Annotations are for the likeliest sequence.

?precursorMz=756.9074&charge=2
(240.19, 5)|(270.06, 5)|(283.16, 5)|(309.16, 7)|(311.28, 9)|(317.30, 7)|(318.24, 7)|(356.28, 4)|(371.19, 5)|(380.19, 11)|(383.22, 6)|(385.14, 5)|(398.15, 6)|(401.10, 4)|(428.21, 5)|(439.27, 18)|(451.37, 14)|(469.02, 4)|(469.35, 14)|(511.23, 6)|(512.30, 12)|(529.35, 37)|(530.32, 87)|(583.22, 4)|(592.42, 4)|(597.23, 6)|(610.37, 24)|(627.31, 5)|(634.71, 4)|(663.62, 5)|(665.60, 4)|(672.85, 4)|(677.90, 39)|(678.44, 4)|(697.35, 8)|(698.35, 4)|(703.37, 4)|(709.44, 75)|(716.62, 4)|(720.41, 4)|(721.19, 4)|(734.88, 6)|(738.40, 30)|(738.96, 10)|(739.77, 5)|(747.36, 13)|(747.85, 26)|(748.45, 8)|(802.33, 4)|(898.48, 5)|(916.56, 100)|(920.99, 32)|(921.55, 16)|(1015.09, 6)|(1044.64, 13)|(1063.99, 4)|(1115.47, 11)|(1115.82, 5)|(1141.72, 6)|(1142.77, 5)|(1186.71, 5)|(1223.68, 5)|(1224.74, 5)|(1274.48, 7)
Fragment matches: 309.16 b4-H2O | 318.24 y3 | 380.19 b5-H2O | 398.15 b5 | 451.37 b6-H2O | 469.35 b6 | 677.90 y14^2 | 747.85 precursor-H2O^2 | 898.48 y9-H2O | 916.56 y9 | 1044.64 y10 | 1115.82 y11 | 1186.71 y12
Candidates, best first:
1) SAPAAAKPPSFGLNGK, 90%
PTMs: none; Calculated monoisotopic mass: 1511.8096 Da; Cleavages seen: 6 of 15; Protein match: Adenylyl cyclase-associated protein (AB1Y20_016972, A0AB34ICX8); Protein positions: 308-323; Species: Prymnesium parvum; Neutral mass: 1511.800 Da; Residues whose order the peaks leave open: S1-A2, P3-A4, P8-L13, N14-K16

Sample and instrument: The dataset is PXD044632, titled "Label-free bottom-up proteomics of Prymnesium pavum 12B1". Sample organism: Prymnesium parvum. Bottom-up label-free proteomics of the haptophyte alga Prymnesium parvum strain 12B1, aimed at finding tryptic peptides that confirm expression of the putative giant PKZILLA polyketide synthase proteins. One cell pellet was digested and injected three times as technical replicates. Sample details: strain: 12B1; material: lyophilized cell pellet; extract: tryptic peptides (urea/SDS lysate). enzyme=trypsin. Instrument and fragmentation method: Orbitrap Fusion, CID. Fragment tolerance: 0.5 m/z.